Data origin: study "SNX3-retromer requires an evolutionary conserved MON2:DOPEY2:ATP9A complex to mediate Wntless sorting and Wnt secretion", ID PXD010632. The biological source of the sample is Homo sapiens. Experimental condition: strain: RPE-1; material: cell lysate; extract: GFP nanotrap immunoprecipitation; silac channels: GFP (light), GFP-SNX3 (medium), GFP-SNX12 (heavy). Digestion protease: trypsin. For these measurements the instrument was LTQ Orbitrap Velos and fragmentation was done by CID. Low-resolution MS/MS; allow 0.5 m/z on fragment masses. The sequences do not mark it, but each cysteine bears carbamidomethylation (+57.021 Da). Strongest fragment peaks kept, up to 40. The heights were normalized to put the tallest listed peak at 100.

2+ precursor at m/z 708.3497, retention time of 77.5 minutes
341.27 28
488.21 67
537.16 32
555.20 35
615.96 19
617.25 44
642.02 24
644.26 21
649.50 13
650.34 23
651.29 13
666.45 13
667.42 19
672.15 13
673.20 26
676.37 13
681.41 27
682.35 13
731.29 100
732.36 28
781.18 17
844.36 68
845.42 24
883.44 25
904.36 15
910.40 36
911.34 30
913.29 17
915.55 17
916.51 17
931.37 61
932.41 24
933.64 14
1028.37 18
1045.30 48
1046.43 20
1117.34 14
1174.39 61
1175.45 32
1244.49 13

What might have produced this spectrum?
* QLENSLNEFGEK[+8.0142] | high

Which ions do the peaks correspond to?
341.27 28 y3
488.21 67 y4
537.16 32 none
555.20 35 b5-NH3
615.96 19 none
617.25 44 y5
642.02 24 none
644.26 21 y11++
649.50 13 none
650.34 23 none
651.29 13 none
666.45 13 none
667.42 19 none
672.15 13 none
673.20 26 none
676.37 13 none
681.41 27 none
682.35 13 none
731.29 100 y6
732.36 28 y6 M+1
781.18 17 none
844.36 68 y7
845.42 24 y7 M+1
883.44 25 none
904.36 15 none
910.40 36 b8-H2O
911.34 30 none
913.29 17 none
915.55 17 none
916.51 17 none
931.37 61 y8
932.41 24 y8 M+1
933.64 14 none
1028.37 18 y9-NH3
1045.30 48 y9
1046.43 20 y9 M+1
1117.34 14 none
1174.39 61 y10
1175.45 32 y10 M+1
1244.49 13 b11-NH3

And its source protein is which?
Threonine--tRNA ligase 1, cytoplasmic (TARS1, P26639), residues 518 to 529.

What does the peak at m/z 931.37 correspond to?
The peak at m/z 931.37 is the ion y8, which here means the last 8 residues (SLNEFGEK), charge 1+.

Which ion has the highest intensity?
That's y6 at m/z 731.29, in other words the last 6 residues (NEFGEK), charge 1+.

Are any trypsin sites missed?
None were missed.